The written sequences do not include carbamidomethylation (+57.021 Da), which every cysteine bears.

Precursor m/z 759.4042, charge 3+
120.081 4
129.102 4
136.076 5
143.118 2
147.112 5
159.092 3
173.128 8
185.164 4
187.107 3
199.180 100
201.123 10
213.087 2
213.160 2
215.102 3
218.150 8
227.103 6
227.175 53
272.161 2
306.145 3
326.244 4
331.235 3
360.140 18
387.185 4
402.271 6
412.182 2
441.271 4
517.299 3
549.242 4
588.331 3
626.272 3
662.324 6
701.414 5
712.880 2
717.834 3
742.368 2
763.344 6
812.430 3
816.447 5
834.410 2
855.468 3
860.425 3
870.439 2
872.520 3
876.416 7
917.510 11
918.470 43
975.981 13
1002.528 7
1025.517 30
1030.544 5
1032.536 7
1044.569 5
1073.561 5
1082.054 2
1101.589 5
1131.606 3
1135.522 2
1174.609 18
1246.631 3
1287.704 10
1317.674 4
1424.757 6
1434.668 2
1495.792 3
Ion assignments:
| m/z | ion |
|---|---|
| 147.112 | y1+ |
| 218.150 | y2+ |
| 331.235 | y3+ |
| 402.271 | y4+ |
| 517.299 | y5+ |
| 588.331 | y6+ |
| 701.414 | y7+ |
| 816.447 | y8+ |
| 1002.528 | y9+ |
| 1073.561 | y10+ |
| 1174.609 | y11+ |
| 1287.704 | y12+ |
| 1424.757 | y13+ |
| 712.880 | y13++ |
| 1495.792 | y14+ |
| 812.430 | y15++ |
| 918.470 | y17++ |
| 975.981 | y18++ |
| 1025.517 | y19++ |
| 1082.054 | y20++ |
| 227.175 | b2+ |
| 326.244 | b3+ |
| 441.271 | b4+ |
| 129.102 | y1-H2O+ |
| 201.123 | y2-NH3+ |
| 199.180 | a2+ |
| 185.164 | internal-IV-CO |
| 187.107 | internal-VD-CO |
| 213.087 | internal-DP |
| 213.160 | internal-IV |
| 215.102 | internal-VD |
| 412.182 | internal-PDQA |
| 549.242 | internal-PDQAH |
| 662.324 | internal-PDQAHI |
| 159.092 | Imm-W |
Possible identities: {"LIVDPDQAHITAWDLADALAK": "secure, 99%"}
Mods: none; Calculated monoisotopic mass: 2275.1848 Da; Mass error: +2.6 ppm; Protein: Aminotransferase class V-fold PLP-dependent enzyme (pRL110458, Q1M5S8); Residues: 308-328; Measured neutral mass: 2275.191 Da; Order not shown by the fragments: P5-D6

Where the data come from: Digest: trypsin. Fragment spectra were generated by HCD and measured on Orbitrap Exploris 480.